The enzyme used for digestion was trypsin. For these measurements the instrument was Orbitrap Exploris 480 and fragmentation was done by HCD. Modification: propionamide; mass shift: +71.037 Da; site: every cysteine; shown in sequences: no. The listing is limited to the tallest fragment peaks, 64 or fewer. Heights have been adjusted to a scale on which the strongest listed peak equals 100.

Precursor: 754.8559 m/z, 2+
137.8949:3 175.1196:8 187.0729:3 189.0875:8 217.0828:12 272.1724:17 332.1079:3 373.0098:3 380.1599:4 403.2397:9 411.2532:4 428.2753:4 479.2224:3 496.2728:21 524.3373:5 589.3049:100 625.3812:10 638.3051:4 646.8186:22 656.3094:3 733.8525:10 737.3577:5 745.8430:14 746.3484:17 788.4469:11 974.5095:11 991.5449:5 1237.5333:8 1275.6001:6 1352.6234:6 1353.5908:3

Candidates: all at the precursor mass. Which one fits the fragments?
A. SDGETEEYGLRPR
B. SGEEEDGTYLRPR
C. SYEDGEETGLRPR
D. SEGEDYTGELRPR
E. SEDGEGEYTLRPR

E - SEDGEGEYTLRPR. Series b and y, matched ions: 4 for A, 5 for B, 4 for C, 8 for D and 11 for E.

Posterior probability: 99%
Peak labels: y1 at 175.1196, y2 at 272.1724, y3 at 428.2753, y6(2+) at 403.2397, y8 at 991.5449, y8(2+) at 496.2728, y10(2+) at 589.3049, y11(2+) at 646.8186, b2 at 217.0828, b3 at 332.1079, b11 at 1237.5333, y4-17 at 524.3373, y5-17 at 625.3812, y6-17 at 788.4469, y8-17 at 974.5095, y11-17 at 1275.6001, y11-17(2+) at 638.3051, a2 at 189.0875, prec-17(2+) at 746.3484, int GE at 187.0729